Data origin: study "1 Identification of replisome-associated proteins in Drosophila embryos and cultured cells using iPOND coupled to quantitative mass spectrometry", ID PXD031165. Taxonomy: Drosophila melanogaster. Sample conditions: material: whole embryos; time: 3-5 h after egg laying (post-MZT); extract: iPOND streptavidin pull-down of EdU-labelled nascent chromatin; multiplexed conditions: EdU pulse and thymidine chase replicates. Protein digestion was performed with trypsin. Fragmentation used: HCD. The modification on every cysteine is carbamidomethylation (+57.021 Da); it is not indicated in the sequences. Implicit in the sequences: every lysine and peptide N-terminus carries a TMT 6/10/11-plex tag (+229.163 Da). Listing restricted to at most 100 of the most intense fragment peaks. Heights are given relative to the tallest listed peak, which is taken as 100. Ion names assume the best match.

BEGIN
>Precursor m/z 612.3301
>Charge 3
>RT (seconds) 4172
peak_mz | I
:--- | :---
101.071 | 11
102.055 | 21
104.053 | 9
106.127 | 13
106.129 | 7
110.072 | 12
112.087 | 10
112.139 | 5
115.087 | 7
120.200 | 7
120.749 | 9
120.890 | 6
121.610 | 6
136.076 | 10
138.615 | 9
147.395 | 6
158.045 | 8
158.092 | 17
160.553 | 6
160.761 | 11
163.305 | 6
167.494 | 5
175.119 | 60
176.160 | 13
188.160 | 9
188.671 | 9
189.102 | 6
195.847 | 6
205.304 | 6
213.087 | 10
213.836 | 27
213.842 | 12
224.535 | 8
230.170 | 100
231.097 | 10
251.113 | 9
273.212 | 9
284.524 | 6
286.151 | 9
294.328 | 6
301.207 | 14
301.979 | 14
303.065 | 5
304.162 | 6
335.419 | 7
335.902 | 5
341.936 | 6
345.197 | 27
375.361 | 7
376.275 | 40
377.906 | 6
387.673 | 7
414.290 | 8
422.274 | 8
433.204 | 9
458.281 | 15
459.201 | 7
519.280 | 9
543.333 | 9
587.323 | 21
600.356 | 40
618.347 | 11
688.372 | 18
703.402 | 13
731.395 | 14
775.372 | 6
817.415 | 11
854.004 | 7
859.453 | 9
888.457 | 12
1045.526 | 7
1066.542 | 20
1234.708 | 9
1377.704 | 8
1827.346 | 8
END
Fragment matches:
tag ion: 230.17
y1: 376.28
b1: 345.20
b3: 587.32
imm E: 102.06
b4: 688.37
b2: 458.28
y5-NH3: 888.46
b5: 817.42
imm R-NH3: 112.09
y9: 1377.70
b7: 1045.53
Proposed peptides:
* DLETELDEERK | 98%
Elemental formula: C72[13C]8H133N17[15N]2O29
Mass error: -2.2 ppm
Explained intensity: 31%
Cleavages seen: 7 of 10
Protein: Myosin heavy chain, non-muscle (zip, Q99323)
Location: 1684-1694
Organism: Drosophila melanogaster
Stretches of unproven order: L6-D7, E8-R10